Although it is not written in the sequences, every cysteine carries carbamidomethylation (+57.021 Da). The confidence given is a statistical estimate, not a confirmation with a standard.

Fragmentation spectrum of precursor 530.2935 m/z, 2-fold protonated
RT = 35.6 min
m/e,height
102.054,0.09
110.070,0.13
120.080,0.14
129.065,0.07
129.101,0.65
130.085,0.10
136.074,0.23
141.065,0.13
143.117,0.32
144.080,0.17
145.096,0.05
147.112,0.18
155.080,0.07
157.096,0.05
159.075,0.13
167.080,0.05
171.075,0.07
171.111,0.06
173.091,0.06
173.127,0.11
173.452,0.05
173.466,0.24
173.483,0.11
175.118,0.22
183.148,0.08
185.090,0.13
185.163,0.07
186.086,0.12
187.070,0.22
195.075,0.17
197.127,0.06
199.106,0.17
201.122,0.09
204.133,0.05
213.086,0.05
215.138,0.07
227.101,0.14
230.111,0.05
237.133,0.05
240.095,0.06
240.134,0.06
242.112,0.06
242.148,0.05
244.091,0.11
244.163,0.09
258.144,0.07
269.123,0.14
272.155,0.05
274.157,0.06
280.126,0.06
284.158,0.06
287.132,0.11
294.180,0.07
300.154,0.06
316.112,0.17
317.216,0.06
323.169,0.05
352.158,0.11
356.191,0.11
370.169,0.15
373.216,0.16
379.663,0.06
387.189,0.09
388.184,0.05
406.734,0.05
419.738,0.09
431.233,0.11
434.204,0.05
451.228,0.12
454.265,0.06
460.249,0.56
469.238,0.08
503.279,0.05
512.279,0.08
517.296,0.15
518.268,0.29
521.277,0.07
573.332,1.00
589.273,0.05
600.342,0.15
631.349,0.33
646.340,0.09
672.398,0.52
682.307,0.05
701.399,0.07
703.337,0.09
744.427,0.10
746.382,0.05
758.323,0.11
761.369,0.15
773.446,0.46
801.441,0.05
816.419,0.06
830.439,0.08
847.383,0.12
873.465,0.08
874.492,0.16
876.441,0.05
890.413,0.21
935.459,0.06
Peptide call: GGATTVLSPTR (confidence 99%)
Mods: none | Precursor error: +0.4 ppm | Matched intensity: 30% | From protein: Lamin-A-like protein (ROHU_016824, A0A498NJ74) | Species: Labeo rohita | Observed mass: 1058.572 Da | Stretches of unproven order: G1-A3, P9-T10
Peak assignments:
ion	m/z
y1	175.118
b3	186.086
internal-GAT	230.111
b4-H2O	269.123
b4	287.132
y3-NH3	356.191
b5-H2O	370.169
y3	373.216
b5	388.184
y4	460.249
b6-H2O	469.238
y5	573.332
y6	672.398
y7	773.446
y8	874.492

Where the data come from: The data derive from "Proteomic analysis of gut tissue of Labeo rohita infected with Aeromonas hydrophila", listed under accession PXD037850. Species of origin: Labeo rohita. Experimental condition: material: intestine tissue; treatment: vehicle (PBS injection); time: 48 hours post infection. Proteins were cut into peptides with trypsin. Spectra were acquired by HCD fragmentation; the instrument was Orbitrap Fusion.